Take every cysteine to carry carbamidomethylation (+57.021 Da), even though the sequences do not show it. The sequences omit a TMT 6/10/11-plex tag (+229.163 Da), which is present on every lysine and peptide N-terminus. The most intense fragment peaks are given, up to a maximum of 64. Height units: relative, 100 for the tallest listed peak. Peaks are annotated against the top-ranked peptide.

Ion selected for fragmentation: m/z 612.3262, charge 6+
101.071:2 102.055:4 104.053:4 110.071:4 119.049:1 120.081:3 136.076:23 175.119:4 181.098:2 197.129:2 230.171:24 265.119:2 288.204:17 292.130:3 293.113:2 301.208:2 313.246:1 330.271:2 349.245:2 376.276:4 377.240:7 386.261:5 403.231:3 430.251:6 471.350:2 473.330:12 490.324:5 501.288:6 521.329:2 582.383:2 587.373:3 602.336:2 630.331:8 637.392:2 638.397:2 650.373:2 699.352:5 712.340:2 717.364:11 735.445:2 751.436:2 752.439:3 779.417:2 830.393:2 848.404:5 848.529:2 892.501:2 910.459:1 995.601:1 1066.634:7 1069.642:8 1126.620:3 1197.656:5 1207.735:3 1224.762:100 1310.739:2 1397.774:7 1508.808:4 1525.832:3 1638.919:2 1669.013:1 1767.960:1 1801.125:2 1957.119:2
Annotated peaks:
- 230.171: tag ion
- 136.076: immonium Y
- 288.204: y2
- 717.364: b5
- 630.331: b4
- 1397.774: y11
- 430.251: b2
- 501.288: b3
- 1197.656: y9
- 848.404: b6
- 699.352: b5-H2O
- 104.053: immonium M
- 175.119: y1
- 102.055: immonium E
- 110.071: immonium H
- 1508.808: y12-NH3
- 1525.832: y12
- 1126.620: y8
- 403.231: y3
- 101.071: immonium Q
- 1310.739: y10
- 1638.919: y13
- 779.417: internal KYEE
- 301.208: b1
- 602.336: a4
- 830.393: b6-H2O
- 712.340: y6
- 650.373: internal KYE
- 1767.960: y14
Best hit: AEAESMYQIKYEELQSLAGKHGDDLR
ID confidence: confident, 99%
Modified residues: only the fixed ones
Formula: C152[13C]12H261N38[15N]3O51S
Theoretical neutral mass: 3667.9124 Da
Matched intensity: 44%
Backbone bonds with an ion: 17 of 25
Protein: Keratin, type II cytoskeletal 8 (KRT8, P05787)
Taxon: Homo sapiens

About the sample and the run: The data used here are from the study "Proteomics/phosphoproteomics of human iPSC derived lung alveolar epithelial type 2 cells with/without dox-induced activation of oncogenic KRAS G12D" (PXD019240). Biological source: Homo sapiens. Experimental condition: strain: iPSC line with NKX2-1 GFP and SFTPC tdTomato reporters; material: iPSC-derived alveolar epithelial type 2 cells; genotype: doxycycline-inducible KRAS G12D in AAVS1; extract: whole proteome; tmt mix: doxycycline vs vehicle. Protein cleavage by trypsin. Spectra from Q Exactive HF-X. The software merged each recognised isotope cluster into one peak at charge 1.